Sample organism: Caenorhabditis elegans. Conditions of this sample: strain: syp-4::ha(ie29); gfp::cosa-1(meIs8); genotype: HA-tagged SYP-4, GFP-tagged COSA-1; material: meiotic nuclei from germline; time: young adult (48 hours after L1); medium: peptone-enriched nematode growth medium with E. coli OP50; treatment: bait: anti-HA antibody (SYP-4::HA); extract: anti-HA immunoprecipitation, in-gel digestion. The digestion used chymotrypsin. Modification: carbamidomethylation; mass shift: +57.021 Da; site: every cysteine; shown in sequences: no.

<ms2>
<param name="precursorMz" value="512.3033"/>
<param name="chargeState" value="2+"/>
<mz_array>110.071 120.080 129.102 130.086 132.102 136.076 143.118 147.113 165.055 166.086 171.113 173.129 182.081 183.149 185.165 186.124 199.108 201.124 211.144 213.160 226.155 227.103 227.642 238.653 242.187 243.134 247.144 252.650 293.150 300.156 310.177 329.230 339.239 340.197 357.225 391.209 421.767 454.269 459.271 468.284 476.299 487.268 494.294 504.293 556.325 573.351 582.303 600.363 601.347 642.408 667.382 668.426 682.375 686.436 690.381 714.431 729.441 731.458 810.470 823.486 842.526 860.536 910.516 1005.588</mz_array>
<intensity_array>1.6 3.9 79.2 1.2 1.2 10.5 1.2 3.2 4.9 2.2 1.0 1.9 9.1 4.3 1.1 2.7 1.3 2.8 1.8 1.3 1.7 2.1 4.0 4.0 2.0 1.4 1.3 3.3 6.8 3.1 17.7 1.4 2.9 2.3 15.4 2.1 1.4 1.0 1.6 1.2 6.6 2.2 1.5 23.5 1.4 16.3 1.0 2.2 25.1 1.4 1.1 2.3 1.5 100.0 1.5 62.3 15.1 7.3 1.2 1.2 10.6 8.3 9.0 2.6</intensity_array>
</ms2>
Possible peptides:
- ISRFPIKY | very high, 99%
PTMs: none
Molecular formula: C50H78N12O11
Intensity explained: 67%
Bond coverage: 7 of 7
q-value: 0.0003
Neutral mass: 1022.592 Da
Order not shown by the fragments: none
Fragment matches:
  686.436 a6
  714.431 b6
  601.347 b5
  504.293 b4
  310.177 y2
  573.351 a5
  357.225 b3
  842.526 b7
  136.076 imm Y
  182.081 y1
  910.516 y7
  293.150 y2-NH3
  476.299 a4
  183.149 internal PI-CO
  120.080 imm F
  252.650 b4++
  339.239 internal PIK
  201.124 b2
  340.197 b3-NH3
  487.268 b4-NH3
  391.209 internal SRF
  242.187 internal IK
  173.129 a2
  211.144 internal PI
  421.767 b7++
  329.230 a3
  823.486 y6
  667.382 y5